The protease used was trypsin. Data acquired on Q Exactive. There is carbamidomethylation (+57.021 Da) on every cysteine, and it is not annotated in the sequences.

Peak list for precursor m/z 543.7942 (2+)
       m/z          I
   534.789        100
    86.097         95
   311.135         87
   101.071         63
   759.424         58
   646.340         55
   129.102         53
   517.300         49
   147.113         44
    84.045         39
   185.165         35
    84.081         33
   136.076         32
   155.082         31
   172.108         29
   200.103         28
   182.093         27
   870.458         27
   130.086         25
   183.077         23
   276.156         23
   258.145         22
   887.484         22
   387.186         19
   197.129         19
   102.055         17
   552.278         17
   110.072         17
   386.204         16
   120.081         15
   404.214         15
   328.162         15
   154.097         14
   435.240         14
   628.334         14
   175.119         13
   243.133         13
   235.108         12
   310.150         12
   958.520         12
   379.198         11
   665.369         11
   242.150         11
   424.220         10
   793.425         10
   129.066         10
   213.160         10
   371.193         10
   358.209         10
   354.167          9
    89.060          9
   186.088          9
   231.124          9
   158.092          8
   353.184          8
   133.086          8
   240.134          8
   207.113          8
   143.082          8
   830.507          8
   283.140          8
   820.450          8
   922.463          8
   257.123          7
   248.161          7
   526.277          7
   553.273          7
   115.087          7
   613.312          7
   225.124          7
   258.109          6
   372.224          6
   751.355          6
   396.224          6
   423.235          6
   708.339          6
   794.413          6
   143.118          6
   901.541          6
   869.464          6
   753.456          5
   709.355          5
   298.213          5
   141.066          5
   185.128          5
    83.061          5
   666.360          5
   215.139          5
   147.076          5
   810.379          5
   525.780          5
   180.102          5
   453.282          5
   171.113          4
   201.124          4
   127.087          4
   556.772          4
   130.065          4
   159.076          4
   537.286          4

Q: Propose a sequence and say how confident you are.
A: QAQLELQEK (99%)

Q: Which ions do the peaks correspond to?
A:
mz,ion
534.789,prec-H2O^2
86.097,immonium L/I
311.135,b3-NH3
101.071,a1
759.424,y6
646.340,y5
129.102,y1-H2O
517.300,y4
147.113,y1
84.045,immonium E-H2O
84.081,immonium K-NH3
172.108,a2
200.103,b2
182.093,b2-H2O
870.458,y7-NH3
130.086,y1-NH3
183.077,b2-NH3
276.156,y2
258.145,y2-H2O
887.484,y7
387.186,y3-NH3
102.055,immonium E
552.278,b5-H2O
386.204,y3-H2O
404.214,y3
328.162,b3
435.240,y7-H2O^2
628.334,y5-H2O
243.133,internal LE
310.150,b3-H2O
958.520,y8
665.369,b6-H2O
242.150,internal QL
424.220,b4-NH3
793.425,b7-H2O
371.193,internal QLE
353.184,internal QLE-H2O
922.463,b8-H2O
225.124,internal LE-H2O
258.109,internal QE
423.235,b4-H2O
794.413,b7-NH3
869.464,y7-H2O
215.139,internal LE-CO

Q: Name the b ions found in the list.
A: b2 and b3.

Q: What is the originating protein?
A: Drosophila dodeca-satellite protein 1 (Dp1, Q9U982), residues 507 to 515.

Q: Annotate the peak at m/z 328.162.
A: m/z 328.162 represents b3, namely the first 3 residues (QAQ), charge 1+.

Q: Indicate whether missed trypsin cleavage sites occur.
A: Zero.